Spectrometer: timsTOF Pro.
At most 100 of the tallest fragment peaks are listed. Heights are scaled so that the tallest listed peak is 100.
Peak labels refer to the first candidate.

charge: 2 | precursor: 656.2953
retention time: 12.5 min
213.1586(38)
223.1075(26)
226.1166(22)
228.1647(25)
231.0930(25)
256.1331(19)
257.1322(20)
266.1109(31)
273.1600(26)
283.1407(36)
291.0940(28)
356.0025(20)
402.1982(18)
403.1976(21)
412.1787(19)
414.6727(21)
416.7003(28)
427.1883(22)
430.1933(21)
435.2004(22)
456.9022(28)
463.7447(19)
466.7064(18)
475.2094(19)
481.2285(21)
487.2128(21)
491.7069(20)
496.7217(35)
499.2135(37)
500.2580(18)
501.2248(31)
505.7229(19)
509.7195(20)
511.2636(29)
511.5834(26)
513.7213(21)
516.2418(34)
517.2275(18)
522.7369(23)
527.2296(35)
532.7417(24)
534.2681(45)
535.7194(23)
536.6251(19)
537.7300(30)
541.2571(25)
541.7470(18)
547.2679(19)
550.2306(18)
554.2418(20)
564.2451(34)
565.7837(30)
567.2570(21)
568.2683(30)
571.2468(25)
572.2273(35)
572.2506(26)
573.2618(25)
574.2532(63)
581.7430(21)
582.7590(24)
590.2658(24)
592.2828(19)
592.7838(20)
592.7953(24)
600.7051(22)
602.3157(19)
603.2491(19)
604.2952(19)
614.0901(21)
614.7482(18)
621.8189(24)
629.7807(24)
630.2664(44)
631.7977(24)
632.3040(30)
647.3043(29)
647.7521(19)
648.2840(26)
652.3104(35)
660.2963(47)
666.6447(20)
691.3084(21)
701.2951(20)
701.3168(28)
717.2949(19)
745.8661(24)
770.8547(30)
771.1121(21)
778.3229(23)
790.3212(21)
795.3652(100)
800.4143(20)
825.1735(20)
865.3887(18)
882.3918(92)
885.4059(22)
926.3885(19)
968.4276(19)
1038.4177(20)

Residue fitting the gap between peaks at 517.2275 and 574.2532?
Gap of 57.0257 observed, consistent with residue mass 57.0215 for glycine (G).

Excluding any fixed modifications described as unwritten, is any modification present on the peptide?
Negative.

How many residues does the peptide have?
Number of residues: 13.

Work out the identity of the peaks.
y2 = 223.1075, y8 = 795.3652, y9 = 882.3918, y10++ = 505.7229, y11++ = 541.2571, b2 = 231.0930, b4 = 430.1933, b5 = 517.2275, b6 = 574.2532, b10++ = 509.7195, y8-NH3 = 778.3229, y10-H2O++ = 496.7217, y11-NH3++ = 532.7417, y12-H2O++ = 582.7590, b4-H2O = 412.1787, b5-H2O = 499.2135, a4 = 402.1982

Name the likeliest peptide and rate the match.
1) ETAQSGKDNSAGF [near certain]

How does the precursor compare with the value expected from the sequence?
That is an error of +1.7 ppm, since the calculated m/z is 656.2942.

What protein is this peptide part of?
Late embryogenesis abundant protein 2 (O49817, Cicer arietinum), residues 103 to 115; number of other genes with the same peptide: 2.

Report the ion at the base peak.
mz=795.3652; ion=y8; description=the last 8 residues (GKDNSAGF), charge 1+